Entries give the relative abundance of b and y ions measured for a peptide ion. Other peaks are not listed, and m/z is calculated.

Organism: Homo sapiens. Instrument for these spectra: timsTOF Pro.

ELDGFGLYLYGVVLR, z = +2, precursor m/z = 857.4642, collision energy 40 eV
MZ=387.27|INT=841 "y_3+"
MZ=543.36|INT=999 "y_5+"
MZ=619.27|INT=386 "b_6+"
MZ=706.42|INT=821 "y_6+"
MZ=819.51|INT=732 "y_7+"
MZ=895.42|INT=554 "b_8+"
MZ=982.57|INT=910 "y_8+"
MZ=1008.50|INT=761 "b_9+"
MZ=1152.68|INT=198 "y_10+"
MZ=1356.77|INT=356 "y_12+"

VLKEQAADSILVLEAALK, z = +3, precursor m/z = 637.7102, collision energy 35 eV
MZ=372.24|INT=999 "y_7++"
MZ=402.27|INT=529 "y_4+"
MZ=470.30|INT=628 "b_4+"
MZ=531.31|INT=344 "y_5+"
MZ=586.35|INT=364 "y_11++"
MZ=598.36|INT=311 "b_5+"
MZ=644.40|INT=569 "y_6+"
MZ=743.47|INT=284 "y_7+"
MZ=855.46|INT=304 "b_8+"
MZ=856.55|INT=318 "y_8+"
MZ=942.49|INT=410 "b_9+"
MZ=1055.57|INT=834 "b_10+"

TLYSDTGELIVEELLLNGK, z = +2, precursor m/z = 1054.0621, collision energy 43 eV
MZ=215.14|INT=927 "b_2+"
MZ=318.18|INT=512 "y_3+"
MZ=378.20|INT=999 "b_3+"
MZ=431.26|INT=735 "y_4+"
MZ=465.23|INT=607 "b_4+"
MZ=544.35|INT=431 "y_5+"
MZ=580.26|INT=671 "b_5+"
MZ=657.43|INT=616 "y_6+"
MZ=681.31|INT=480 "b_6+"
MZ=738.33|INT=536 "b_7+"
MZ=786.47|INT=480 "y_7+"
MZ=867.37|INT=352 "b_8+"
MZ=915.51|INT=711 "y_8+"
MZ=980.46|INT=312 "b_9+"
MZ=1014.58|INT=543 "y_9+"
MZ=1093.54|INT=775 "b_10+"
MZ=1127.67|INT=400 "y_10+"
MZ=1240.75|INT=448 "y_11+"
MZ=1426.82|INT=288 "y_13+"
MZ=1450.69|INT=176 "b_13+"

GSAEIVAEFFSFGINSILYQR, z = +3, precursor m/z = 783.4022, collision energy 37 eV
MZ=345.14|INT=999 "b_4+"
MZ=447.25|INT=949 "y_7++"
MZ=579.32|INT=410 "y_4+"
MZ=757.37|INT=569 "b_8+"
MZ=779.44|INT=829 "y_6+"
MZ=1063.59|INT=480 "y_9+"
MZ=1569.76|INT=90 "b_15+"

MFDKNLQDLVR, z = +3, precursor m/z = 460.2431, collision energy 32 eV
MZ=274.19|INT=999 "y_2+"
MZ=387.27|INT=580 "y_3+"
MZ=502.30|INT=675 "y_4+"
MZ=630.36|INT=169 "y_5+"
MZ=743.44|INT=493 "y_6+"
MZ=857.48|INT=864 "y_7+"
MZ=985.58|INT=398 "y_8+"

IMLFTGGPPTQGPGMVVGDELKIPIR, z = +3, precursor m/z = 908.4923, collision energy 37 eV
MZ=245.13|INT=653 "b_2+"
MZ=358.22|INT=506 "b_3+"
MZ=498.34|INT=743 "y_4+"
MZ=505.28|INT=800 "b_4+"
MZ=606.33|INT=263 "b_5+"
MZ=619.88|INT=749 "y_11++"
MZ=626.43|INT=647 "y_5+"
MZ=663.35|INT=506 "b_6+"
MZ=720.37|INT=743 "b_7+"
MZ=739.52|INT=333 "y_6+"
MZ=762.43|INT=448 "y_14++"
MZ=790.95|INT=634 "y_15++"
MZ=817.43|INT=500 "b_8+"
MZ=854.97|INT=352 "y_16++"
MZ=868.56|INT=301 "y_7+"
MZ=954.02|INT=468 "y_18++"
MZ=1002.55|INT=621 "y_19++"
MZ=1015.53|INT=416 "b_10+"
MZ=1031.06|INT=602 "y_20++"
MZ=1040.61|INT=352 "y_9+"
MZ=1059.57|INT=704 "y_21++"
MZ=1110.10|INT=999 "y_22++"
MZ=1143.59|INT=263 "b_11+"
MZ=1183.63|INT=397 "y_23++"
MZ=1200.61|INT=211 "b_12+"
MZ=1580.88|INT=391 "y_15+"

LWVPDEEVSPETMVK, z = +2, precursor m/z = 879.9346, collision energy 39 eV
MZ=300.17|INT=999 "b_2+"
MZ=399.24|INT=672 "b_3+"
MZ=478.27|INT=932 "y_4+"
MZ=607.31|INT=445 "y_5+"
MZ=611.32|INT=756 "b_5+"
MZ=704.36|INT=604 "y_6+"
MZ=740.36|INT=621 "b_6+"
MZ=791.40|INT=428 "y_7+"
MZ=869.40|INT=613 "b_7+"
MZ=890.47|INT=193 "y_8+"
MZ=1019.51|INT=571 "y_9+"
MZ=1055.50|INT=613 "b_9+"
MZ=1148.55|INT=520 "y_10+"
MZ=1263.58|INT=269 "y_11+"
MZ=1360.63|INT=772 "y_12+"
MZ=1459.70|INT=176 "y_13+"

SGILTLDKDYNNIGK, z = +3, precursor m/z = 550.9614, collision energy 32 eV
MZ=258.14|INT=374 "b_3+"
MZ=317.22|INT=175 "y_3+"
MZ=545.30|INT=328 "y_5+"
MZ=590.30|INT=999 "y_10++"
MZ=640.83|INT=610 "y_11++"
MZ=697.37|INT=625 "y_12++"
MZ=708.37|INT=640 "y_6+"
MZ=823.39|INT=610 "y_7+"
MZ=1066.52|INT=427 "y_9+"
MZ=1179.60|INT=496 "y_10+"
MZ=1280.65|INT=343 "y_11+"

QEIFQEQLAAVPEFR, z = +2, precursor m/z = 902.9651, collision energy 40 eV
MZ=258.11|INT=431 "b_2+"
MZ=322.19|INT=284 "y_2+"
MZ=371.19|INT=678 "b_3+"
MZ=518.26|INT=701 "b_4+"
MZ=548.28|INT=687 "y_4+"
MZ=646.32|INT=408 "b_5+"
MZ=647.35|INT=463 "y_5+"
MZ=718.39|INT=999 "y_6+"
MZ=775.36|INT=431 "b_6+"
MZ=789.43|INT=509 "y_7+"
MZ=902.51|INT=362 "y_8+"
MZ=903.42|INT=206 "b_7+"
MZ=1016.50|INT=335 "b_8+"
MZ=1030.57|INT=298 "y_9+"
MZ=1158.58|INT=202 "b_10+"
MZ=1159.61|INT=435 "y_10+"
MZ=1257.65|INT=101 "b_11+"
MZ=1287.67|INT=280 "y_11+"
MZ=1434.74|INT=307 "y_12+"

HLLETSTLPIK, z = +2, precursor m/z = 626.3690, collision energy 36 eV
MZ=251.15|INT=517 "b_2+"
MZ=357.25|INT=999 "y_3+"
MZ=364.23|INT=692 "b_3+"
MZ=470.33|INT=580 "y_4+"
MZ=493.28|INT=538 "b_4+"
MZ=594.32|INT=517 "b_5+"
MZ=658.41|INT=587 "y_6+"
MZ=759.46|INT=419 "y_7+"
MZ=782.40|INT=70 "b_7+"
MZ=888.50|INT=370 "y_8+"
MZ=895.49|INT=363 "b_8+"
MZ=992.54|INT=251 "b_9+"
MZ=1001.59|INT=419 "y_9+"
MZ=1114.67|INT=419 "y_10+"

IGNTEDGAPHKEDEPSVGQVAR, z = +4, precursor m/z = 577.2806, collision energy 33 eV
MZ=285.16|INT=549 "b_3+"
MZ=407.23|INT=774 "y_8++"
MZ=473.28|INT=864 "y_4+"
MZ=530.30|INT=855 "y_5+"
MZ=629.37|INT=909 "y_6+"
MZ=716.40|INT=108 "y_7+"
MZ=726.37|INT=423 "y_13++"
MZ=747.33|INT=999 "b_14++"
MZ=813.46|INT=522 "y_8+"
MZ=960.96|INT=630 "y_18++"
MZ=1186.57|INT=405 "y_11+"

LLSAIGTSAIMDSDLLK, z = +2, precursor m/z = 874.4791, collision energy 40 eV
MZ=227.18|INT=769 "b_2+"
MZ=488.31|INT=654 "y_4+"
MZ=1092.56|INT=380 "y_10+"
MZ=1193.61|INT=628 "y_11+"
MZ=1250.63|INT=292 "y_12+"
MZ=1363.71|INT=999 "y_13+"
MZ=1375.68|INT=424 "b_14+"